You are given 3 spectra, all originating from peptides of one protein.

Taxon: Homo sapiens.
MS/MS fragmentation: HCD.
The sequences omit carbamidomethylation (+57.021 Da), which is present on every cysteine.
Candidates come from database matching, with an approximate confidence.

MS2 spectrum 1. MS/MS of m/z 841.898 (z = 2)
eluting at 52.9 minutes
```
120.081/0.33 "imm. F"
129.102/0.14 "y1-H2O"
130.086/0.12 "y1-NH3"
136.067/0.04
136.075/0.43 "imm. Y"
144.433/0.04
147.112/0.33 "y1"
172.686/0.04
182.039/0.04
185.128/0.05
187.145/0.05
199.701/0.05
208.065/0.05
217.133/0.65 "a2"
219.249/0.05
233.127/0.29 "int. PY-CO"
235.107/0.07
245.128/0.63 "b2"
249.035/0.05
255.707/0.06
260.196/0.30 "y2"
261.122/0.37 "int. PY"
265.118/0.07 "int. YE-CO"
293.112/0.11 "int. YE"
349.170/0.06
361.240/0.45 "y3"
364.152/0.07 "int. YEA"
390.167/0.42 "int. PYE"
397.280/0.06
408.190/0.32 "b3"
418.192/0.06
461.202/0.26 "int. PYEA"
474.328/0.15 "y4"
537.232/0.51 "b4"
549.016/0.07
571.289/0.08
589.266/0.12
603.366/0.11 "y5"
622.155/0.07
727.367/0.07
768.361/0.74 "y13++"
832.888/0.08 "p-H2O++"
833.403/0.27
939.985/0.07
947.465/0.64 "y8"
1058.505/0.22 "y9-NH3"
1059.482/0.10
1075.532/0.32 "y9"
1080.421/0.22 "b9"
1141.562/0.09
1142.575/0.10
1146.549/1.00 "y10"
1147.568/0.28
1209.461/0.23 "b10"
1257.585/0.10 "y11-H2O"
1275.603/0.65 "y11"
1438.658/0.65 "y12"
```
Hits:
  FPYEAQNDDELTIK - 99%

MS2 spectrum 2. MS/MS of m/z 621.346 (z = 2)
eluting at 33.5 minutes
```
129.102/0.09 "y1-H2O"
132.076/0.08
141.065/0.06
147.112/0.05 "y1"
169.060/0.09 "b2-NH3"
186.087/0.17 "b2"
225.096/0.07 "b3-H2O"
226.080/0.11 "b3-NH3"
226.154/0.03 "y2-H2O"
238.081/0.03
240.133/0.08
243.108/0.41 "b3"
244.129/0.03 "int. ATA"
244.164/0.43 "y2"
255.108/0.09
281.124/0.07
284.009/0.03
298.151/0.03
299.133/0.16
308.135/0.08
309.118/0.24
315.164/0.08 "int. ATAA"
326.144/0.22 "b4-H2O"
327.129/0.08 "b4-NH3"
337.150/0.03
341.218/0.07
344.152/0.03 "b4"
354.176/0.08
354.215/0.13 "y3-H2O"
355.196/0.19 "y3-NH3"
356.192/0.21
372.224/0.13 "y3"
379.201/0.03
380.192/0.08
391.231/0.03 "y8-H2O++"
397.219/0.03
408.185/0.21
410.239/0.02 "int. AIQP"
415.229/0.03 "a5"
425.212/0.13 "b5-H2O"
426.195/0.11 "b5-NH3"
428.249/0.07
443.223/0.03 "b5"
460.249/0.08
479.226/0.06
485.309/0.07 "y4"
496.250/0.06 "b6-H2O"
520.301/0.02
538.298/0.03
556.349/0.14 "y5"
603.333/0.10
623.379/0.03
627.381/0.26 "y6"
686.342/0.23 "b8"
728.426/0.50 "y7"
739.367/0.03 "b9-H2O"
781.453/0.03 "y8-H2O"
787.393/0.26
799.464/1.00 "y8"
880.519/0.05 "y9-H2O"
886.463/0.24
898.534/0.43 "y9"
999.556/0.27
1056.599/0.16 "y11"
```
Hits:
  ANGTVATAAIQPK - 99%

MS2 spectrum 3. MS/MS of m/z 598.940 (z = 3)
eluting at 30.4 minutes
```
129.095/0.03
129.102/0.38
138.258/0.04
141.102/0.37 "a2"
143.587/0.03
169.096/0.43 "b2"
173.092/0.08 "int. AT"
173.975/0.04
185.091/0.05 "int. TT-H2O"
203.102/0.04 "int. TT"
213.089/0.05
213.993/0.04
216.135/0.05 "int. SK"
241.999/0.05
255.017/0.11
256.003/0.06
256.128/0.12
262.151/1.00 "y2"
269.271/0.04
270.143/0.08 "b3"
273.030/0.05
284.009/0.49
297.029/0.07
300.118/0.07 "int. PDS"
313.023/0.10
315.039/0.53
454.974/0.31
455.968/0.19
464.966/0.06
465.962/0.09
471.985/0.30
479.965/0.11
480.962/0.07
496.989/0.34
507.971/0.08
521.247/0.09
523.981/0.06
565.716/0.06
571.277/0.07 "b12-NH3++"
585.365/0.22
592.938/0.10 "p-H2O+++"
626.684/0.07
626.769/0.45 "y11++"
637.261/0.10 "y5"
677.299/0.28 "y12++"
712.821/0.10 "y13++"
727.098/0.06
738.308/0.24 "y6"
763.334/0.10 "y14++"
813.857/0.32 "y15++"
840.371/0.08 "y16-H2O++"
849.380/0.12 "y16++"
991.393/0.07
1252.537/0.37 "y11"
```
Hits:
  PATTATPDSSKTEMDSR - 99%

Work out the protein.
SH3 domain-containing kinase-binding protein 1 (SH3KBP1, Q96B97).

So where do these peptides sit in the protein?
ANGTVATAAIQPK (196-208), PATTATPDSSKTEMDSR (249-265), FPYEAQNDDELTIK (276-289).

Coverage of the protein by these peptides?
That is 44 of 665 residues, so 7%.